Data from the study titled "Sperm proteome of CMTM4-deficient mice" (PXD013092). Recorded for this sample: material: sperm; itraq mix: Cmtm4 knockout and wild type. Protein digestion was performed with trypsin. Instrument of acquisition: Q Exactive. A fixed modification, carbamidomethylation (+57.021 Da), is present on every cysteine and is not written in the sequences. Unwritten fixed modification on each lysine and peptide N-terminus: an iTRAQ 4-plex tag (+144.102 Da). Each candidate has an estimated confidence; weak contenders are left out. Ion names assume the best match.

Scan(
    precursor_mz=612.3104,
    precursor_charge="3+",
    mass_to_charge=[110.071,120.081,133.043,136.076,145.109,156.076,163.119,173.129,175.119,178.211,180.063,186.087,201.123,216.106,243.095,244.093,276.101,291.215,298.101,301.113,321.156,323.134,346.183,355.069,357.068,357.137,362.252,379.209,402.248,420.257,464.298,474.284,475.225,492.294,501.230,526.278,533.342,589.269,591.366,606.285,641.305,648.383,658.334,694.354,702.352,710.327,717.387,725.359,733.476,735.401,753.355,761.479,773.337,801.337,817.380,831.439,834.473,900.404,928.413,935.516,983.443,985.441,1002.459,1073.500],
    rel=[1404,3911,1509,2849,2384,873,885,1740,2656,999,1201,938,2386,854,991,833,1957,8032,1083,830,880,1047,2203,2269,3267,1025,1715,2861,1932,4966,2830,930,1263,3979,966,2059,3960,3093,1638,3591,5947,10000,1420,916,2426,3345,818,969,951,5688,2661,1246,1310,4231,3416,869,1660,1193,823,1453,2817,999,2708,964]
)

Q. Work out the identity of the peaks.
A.
291.215 y1+
641.305 b4+
735.401 y5+
420.257 y2+
801.337 b5+
533.342 y3+
120.081 immonium F
379.209 b2+
983.443 b7-H2O+
145.109 whole tag
526.278 b3+
402.248 y2-H2O+
834.473 y6+
133.043 immonium C(cam)
935.516 y7+
773.337 a5+
900.404 b6+
717.387 y5-H2O+

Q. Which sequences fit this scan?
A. SFFDCVTVSDIEK
Assignment confidence: confident, 99%